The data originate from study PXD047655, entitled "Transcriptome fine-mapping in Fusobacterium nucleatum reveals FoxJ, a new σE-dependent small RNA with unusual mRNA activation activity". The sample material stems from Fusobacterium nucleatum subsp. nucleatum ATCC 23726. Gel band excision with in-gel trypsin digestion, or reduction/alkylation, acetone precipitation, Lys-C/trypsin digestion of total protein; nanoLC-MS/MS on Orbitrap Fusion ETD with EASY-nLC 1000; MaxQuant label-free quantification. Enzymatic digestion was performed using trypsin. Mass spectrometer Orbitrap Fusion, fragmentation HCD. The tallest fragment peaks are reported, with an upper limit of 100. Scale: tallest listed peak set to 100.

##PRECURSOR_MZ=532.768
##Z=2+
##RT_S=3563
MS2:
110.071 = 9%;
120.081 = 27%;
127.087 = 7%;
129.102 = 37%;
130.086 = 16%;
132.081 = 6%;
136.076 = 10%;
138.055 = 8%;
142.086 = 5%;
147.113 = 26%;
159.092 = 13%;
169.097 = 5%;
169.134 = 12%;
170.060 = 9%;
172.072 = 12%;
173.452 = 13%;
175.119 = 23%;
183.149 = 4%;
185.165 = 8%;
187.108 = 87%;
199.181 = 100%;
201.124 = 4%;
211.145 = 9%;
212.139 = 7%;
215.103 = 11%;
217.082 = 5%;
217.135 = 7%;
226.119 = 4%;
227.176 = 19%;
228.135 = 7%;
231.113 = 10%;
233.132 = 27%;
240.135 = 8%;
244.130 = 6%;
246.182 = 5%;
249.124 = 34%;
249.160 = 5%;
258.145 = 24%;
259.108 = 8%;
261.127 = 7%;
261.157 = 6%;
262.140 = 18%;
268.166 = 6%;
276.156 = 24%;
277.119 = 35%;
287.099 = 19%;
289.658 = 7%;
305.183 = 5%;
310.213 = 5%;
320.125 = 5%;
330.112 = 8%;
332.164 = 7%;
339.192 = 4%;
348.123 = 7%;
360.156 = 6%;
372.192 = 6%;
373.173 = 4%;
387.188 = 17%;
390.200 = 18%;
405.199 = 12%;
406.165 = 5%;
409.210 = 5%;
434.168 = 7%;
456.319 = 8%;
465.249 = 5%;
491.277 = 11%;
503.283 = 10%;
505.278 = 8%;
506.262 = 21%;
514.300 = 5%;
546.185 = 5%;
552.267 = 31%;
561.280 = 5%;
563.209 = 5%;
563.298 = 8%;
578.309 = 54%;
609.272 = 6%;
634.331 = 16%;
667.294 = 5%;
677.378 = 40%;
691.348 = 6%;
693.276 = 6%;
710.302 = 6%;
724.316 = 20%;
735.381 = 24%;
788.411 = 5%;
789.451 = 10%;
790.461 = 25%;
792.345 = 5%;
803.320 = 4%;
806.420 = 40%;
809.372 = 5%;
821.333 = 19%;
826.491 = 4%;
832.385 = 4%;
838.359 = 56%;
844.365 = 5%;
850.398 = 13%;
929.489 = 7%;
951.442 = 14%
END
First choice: LLNGDFEEK, 0.99
PTMs: none; Elemental formula: C47H73N11O17; Theoretical neutral mass: 1063.5186 Da; Explained intensity: 34%; Taxon: Fusobacterium nucleatum; Residues whose order the peaks leave open: none
Labelled peaks:
m/z 199.181: a2
m/z 838.359: y7
m/z 129.102: y1-H2O
m/z 552.267: y4
m/z 120.081: Imm-F
m/z 147.113: y1
m/z 258.145: y2-H2O
m/z 276.156: y2
m/z 724.316: y6
m/z 287.099: int(NGD)
m/z 227.176: b2
m/z 821.333: y7-NH3
m/z 387.188: y3-H2O
m/z 130.086: y1-NH3
m/z 951.442: y8
m/z 405.199: y3
m/z 434.168: int(NGDF)
m/z 667.294: y5
m/z 406.165: int(FEE)
m/z 320.125: int(GDF)